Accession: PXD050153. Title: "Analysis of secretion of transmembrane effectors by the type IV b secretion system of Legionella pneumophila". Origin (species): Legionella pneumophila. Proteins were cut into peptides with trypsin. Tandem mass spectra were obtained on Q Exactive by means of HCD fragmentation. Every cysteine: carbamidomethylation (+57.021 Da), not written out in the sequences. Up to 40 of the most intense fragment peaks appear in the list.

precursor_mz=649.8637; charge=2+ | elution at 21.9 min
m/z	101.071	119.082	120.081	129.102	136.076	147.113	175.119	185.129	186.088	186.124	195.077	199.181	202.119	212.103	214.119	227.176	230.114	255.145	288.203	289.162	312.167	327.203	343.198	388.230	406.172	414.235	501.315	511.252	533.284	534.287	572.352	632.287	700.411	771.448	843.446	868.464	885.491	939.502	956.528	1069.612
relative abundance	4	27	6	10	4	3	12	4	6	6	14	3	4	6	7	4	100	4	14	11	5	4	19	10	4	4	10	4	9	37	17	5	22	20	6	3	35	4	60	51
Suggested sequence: TQIANAQALVNR 99%
Modified residues: none; Intensity explained: 73%; Cleavages seen: 10 of 11; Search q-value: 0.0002; Precursor neutral mass: 1297.713 Da; Cleavage: one end was not made by the enzyme; Stretches of unproven order: T1-Q2
Assigned peaks: 175.119 (y1+ +R); 289.162 (y2+ +N); 388.230 (y3+ +V); 501.315 (y4+ +L); 572.352 (y5+ +A); 700.411 (y6+ +Q); 771.448 (y7+ +A); 885.491 (y8+ +N); 956.528 (y9+ +A); 1069.612 (y10+ +I); 230.114 (b2+ +TQ); 343.198 (b3+ +I); 414.235 (b4+ +A); 868.464 (y8-NH3+); 939.502 (y9-NH3+); 212.103 (b2-H2O+); 511.252 (b5-NH3+); 202.119 (a2+); 185.129 (internal-IA); 186.088 (internal-AN); 186.124 (internal-VN-CO); 214.119 (internal-VN); 327.203 (internal-LVN); 101.071 (immonium Q)